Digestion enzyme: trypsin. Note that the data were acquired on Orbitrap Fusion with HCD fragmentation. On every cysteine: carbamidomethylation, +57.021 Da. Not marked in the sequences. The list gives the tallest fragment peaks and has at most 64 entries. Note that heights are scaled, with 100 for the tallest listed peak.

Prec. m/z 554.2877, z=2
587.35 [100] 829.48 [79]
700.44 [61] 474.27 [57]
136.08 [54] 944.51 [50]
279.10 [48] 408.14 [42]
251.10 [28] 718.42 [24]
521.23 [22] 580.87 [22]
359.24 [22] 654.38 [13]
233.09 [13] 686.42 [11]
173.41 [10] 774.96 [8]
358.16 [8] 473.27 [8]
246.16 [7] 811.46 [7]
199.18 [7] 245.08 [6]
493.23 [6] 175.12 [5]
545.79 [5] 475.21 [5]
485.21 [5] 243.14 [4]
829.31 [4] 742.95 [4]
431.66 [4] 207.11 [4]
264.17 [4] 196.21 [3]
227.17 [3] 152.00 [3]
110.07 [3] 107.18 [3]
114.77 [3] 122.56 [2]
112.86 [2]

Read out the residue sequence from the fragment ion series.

A precursor at m/z 554.2877 with charge 2+ means a neutral mass of 1106.561 Da.

y series | from C-terminus | start H2O + H+ (19.018):
y1 175.12: +156.10 = R
y2 246.16: +71.04 = A
y3 359.24: +113.08 = L/I
y4 474.27: +115.03 = D
y5 587.35: +113.08 = L/I
y6 700.44: +113.09 = L/I
y7 829.48: +129.04 = E
y8 944.51: +115.03 = D
Mass difference, last y ion to MH+: 163.06 = Y

b ladder, read from the N-terminal end, beginning with a proton (1.007):
b2 279.10: +278.09 = possibly D + Y, or F + M, or M + M(+15.99)
b3 408.14: +129.04 = E
b4 521.23: +113.09 = L/I

So the match is YDELIDIAR, and its mass works out to 1106.561 Da. The steps do not tell L from I, so the letters chosen there are not shown by the ladders.

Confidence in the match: 99%
Peak annotations:
- 136.08: immonium Y
- 175.12: y1
- 199.18: LI-CO internal
- 227.17: LI internal
- 243.14: EL internal
- 245.08: DE internal
- 246.16: y2
- 251.10: a2
- 279.10: b2
- 358.16: DEL internal
- 359.24: y3
- 408.14: b3
- 474.27: y4
- 493.23: a4
- 521.23: b4
- 587.35: y5
- 700.44: y6
- 829.48: y7
- 944.51: y8